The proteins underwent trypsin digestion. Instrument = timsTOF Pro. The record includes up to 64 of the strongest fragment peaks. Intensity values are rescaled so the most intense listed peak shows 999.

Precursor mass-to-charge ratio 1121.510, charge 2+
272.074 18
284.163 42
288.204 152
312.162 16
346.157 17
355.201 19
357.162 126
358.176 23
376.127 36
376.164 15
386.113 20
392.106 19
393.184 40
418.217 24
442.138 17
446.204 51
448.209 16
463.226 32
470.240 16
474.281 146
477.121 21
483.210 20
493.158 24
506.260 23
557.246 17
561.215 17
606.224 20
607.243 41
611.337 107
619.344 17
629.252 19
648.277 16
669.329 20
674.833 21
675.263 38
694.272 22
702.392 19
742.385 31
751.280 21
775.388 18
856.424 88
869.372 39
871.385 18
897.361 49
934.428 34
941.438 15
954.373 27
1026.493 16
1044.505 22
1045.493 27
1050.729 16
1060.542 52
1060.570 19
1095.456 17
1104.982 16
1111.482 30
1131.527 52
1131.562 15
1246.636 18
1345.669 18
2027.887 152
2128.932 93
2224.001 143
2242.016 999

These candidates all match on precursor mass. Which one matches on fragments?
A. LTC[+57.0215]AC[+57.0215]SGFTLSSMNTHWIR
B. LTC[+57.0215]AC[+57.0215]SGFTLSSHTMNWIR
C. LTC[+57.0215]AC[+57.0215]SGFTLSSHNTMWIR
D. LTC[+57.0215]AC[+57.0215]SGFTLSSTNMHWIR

D, sequence LTC[+57.0215]AC[+57.0215]SGFTLSSTNMHWIR. Series b and y, matched ions: 13 for A, 12 for B, 12 for C and 15 for D.

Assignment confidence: 99%
Matched peaks:
2242.016  prec
2027.887  y17
288.204  y2
474.281  y3
357.162  b3-H2O
611.337  y4
2128.932  y18
856.424  y6
1131.527  y9
446.204  b4
897.361  b8
675.263  b6-H2O
376.127  internal AC[+57.0215]SG
934.428  y16(2+)
742.385  y5
1111.482  b10
1044.505  y8
392.106  internal C[+57.0215]AC[+57.0215]
775.388  y13(2+)
1345.669  y11
1026.493  y8-H2O